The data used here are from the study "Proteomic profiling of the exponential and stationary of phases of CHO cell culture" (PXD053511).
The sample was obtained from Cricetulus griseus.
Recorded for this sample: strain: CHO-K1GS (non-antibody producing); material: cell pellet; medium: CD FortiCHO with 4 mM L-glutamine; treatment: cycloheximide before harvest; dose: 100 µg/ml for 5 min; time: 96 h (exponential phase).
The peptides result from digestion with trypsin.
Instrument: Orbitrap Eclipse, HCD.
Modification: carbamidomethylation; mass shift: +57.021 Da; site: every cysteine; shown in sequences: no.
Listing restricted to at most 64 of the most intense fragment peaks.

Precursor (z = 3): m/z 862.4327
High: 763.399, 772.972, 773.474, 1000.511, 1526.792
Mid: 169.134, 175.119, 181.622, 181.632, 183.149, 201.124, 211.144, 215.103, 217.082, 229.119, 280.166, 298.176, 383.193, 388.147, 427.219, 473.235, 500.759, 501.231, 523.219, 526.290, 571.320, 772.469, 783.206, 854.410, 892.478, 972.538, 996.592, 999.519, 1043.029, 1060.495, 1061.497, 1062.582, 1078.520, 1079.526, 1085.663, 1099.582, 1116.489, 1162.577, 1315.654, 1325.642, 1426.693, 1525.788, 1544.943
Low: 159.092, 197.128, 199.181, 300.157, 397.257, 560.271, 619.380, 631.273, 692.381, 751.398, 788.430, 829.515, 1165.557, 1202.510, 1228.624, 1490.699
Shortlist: {"DTGNIFSEPVPLSEVPDYLDHIK": 0.90}
Mods: none | Chemical formula: C117H177N27O39 | Precursor error: +2.5 ppm | Intensity explained: 40% | Bonds covered: 10 of 22 | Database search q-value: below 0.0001 | Protein match: Peregrin isoform X14 (Brpf1, A0A9J7GF46) | Protein's organism: Cricetulus griseus | Precursor neutral mass: 2584.276 Da
Ions assigned:
217.082  b2
280.166  int PLS-H2O
298.176  int PLS
388.147  b4
397.257  y3
427.219  int PLSE
473.235  a5
500.759  y8 2+
501.231  b5
526.290  int PLSEV
631.273  b6-NH3
763.399  y13 2+
788.430  y6
1000.511  y8
1043.029  y18 2+
1060.495  b10
1061.497  b10 isotope
1099.582  y9
1228.624  y10
1315.654  y11
1525.788  y13
1526.792  y13 isotope
Looks chimeric with: DLATYYSYGDFLLGK/2 at m/z 863.43, with b2 229.119, b3 300.157, y9 999.519, y10 1162.577, y11 1325.642, y12 1426.693